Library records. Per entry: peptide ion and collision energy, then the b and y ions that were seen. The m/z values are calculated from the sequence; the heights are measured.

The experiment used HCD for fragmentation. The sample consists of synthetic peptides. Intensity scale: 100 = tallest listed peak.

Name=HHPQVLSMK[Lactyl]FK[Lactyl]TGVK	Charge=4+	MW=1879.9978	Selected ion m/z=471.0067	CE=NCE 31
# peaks
138.066;10 <b_2++>
147.113;100 <y_1>
202.629;2 <y_4++>
246.181;15 <y_2>
250.622;10 <b_4++>
251.150;11 <y_6+++>
267.145;2 <b_7+++>
275.125;52 <b_2>
300.156;65 <b_5++>
302.687;8 <y_5++>
303.203;29 <y_3>
400.214;21 <b_7++>
404.250;70 <y_4>
428.241;17 <y_10+++>
476.279;14 <y_7++>
500.236;27 <b_4>
565.792;37 <b_9++>
599.305;17 <b_5>
604.366;57 <y_5>
639.327;5 <b_10++>
712.389;26 <b_6>
751.435;87 <y_6>
799.421;28 <b_7>
930.461;18 <b_8>
951.551;6 <y_7>
1130.578;6 <b_9>
END

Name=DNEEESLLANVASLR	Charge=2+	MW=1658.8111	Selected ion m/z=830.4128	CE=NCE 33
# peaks
175.119;84 <y_1>
230.077;48 <b_2>
288.203;17 <y_2>
359.120;20 <b_3>
375.235;24 <y_3>
446.272;24 <y_4>
488.162;11 <b_4>
545.341;11 <y_5>
659.383;43 <y_6>
730.421;100 <y_7>
843.505;86 <y_8>
956.589;33 <y_9>
1043.621;51 <y_10>
1172.663;22 <y_11>
1301.706;21 <y_12>
END

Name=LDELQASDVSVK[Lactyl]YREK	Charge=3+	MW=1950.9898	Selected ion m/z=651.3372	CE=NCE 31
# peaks
147.113;50 <y_1>
229.118;93 <b_2>
276.155;13 <y_2>
358.161;97 <b_3>
432.257;20 <y_3>
471.245;17 <b_4>
491.272;3 <y_7++>
595.320;43 <y_4>
598.320;3 <y_9++>
641.836;17 <y_10++>
677.354;44 <y_11++>
679.346;2 <b_12++>
741.383;29 <y_12++>
795.436;44 <y_5>
797.925;19 <y_13++>
862.447;100 <y_14++>
894.504;16 <y_6>
919.960;33 <y_15++>
981.536;37 <y_7>
1058.500;6 <b_10>
1080.605;20 <y_8>
1282.664;18 <y_10>
1353.701;15 <y_11>
END

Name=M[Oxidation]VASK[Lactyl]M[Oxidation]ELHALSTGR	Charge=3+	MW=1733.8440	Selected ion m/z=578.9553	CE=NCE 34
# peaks
175.119;40 <y_1>
232.140;4 <y_2>
333.188;6 <y_3>
371.204;73 <y_7++>
420.220;24 <y_4>
427.746;15 <y_8++>
492.267;6 <y_9++>
533.304;46 <y_5>
604.341;100 <y_6>
741.400;78 <y_7>
854.484;14 <y_8>
983.527;6 <y_9>
END

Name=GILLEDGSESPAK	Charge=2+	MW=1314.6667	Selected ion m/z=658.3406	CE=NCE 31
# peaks
147.113;78 <y_1>
171.113;79 <b_2>
218.150;18 <y_2>
284.197;100 <b_3>
315.203;36 <y_3>
395.682;3 <y_8++>
397.281;5 <b_4>
402.235;17 <y_4>
526.324;5 <b_5>
573.288;15 <y_11++>
641.350;61 <b_6>
675.331;28 <y_7>
785.404;7 <b_8>
790.358;46 <y_8>
919.400;75 <y_9>
1001.479;11 <b_10>
1032.484;25 <y_10>
1145.568;16 <y_11>
1169.568;7 <b_12>
1258.652;4 <y_12>
END

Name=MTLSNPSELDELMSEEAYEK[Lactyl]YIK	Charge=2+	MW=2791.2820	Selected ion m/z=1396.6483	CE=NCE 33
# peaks
147.113;33 <y_1>
233.095;63 <b_2>
260.197;31 <y_2>
346.180;20 <b_3>
423.260;74 <y_3>
433.212;24 <b_4>
547.254;27 <b_5>
623.376;100 <y_4>
731.339;7 <b_7>
752.419;62 <y_5>
860.382;12 <b_8>
915.482;54 <y_6>
986.519;48 <y_7>
1115.562;37 <y_8>
1244.604;22 <y_9>
1331.637;79 <y_10>
1462.677;50 <y_11>
1575.761;24 <y_12>
1704.804;11 <y_13>
1819.831;16 <y_14>
1932.915;9 <y_15>
END

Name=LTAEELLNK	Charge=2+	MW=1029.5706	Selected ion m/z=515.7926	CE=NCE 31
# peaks
147.113;18 <y_1>
215.139;59 <b_2>
244.166;2 <y_4++>
261.156;40 <y_2>
373.208;1 <y_6++>
374.240;26 <y_3>
408.727;3 <y_7++>
415.219;6 <b_4>
487.324;31 <y_4>
544.261;2 <b_5>
616.366;17 <y_5>
657.345;5 <b_6>
745.409;32 <y_6>
816.446;100 <y_7>
917.494;51 <y_8>
END

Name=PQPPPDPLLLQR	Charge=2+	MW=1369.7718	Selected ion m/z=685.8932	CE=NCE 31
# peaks
175.119;17 <y_1>
226.119;50 <b_2>
303.178;2 <y_2>
323.171;3 <b_3>
370.245;3 <y_6++>
416.262;3 <y_3>
420.224;3 <b_4>
427.758;2 <y_7++>
476.285;10 <y_8++>
517.277;1 <b_5>
524.811;83 <y_9++>
529.346;2 <y_4>
573.338;100 <y_10++>
632.304;3 <b_6>
642.430;1 <y_5>
739.482;52 <y_6>
842.441;1 <b_8>
854.509;2 <y_7>
951.562;22 <y_8>
1048.615;15 <y_9>
1145.668;47 <y_10>
1196.667;1 <b_11>
1273.726;1 <y_11>
END